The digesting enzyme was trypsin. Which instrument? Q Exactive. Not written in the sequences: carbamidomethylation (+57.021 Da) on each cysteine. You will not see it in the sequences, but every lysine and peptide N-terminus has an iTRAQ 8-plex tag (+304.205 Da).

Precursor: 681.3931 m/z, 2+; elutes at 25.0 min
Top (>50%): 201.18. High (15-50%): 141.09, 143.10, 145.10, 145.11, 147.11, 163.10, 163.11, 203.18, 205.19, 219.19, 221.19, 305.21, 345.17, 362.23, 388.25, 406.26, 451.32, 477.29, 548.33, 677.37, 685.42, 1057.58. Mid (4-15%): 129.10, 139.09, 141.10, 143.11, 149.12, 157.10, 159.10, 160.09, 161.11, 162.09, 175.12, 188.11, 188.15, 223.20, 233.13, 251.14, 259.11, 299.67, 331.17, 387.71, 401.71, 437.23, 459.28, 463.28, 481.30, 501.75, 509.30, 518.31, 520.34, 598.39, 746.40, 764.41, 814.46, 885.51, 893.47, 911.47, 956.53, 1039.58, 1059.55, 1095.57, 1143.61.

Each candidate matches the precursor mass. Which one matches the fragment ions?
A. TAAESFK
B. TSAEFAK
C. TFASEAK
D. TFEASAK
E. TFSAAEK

Answer: A (TAAESFK). How many b and y ions match? 10 for A, 4 for B, 4 for C, 4 for D and 4 for E.

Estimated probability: 0.99
Assignments: 305.21 tag ion; 406.26 b1; 451.32 y1; 459.28 b2-H2O; 477.29 b2; 520.34 a3; 548.33 b3; 677.37 b4; 685.42 y3; 746.40 b5-H2O; 764.41 b5; 814.46 y4; 893.47 b6-H2O; 911.47 b6; 956.53 y6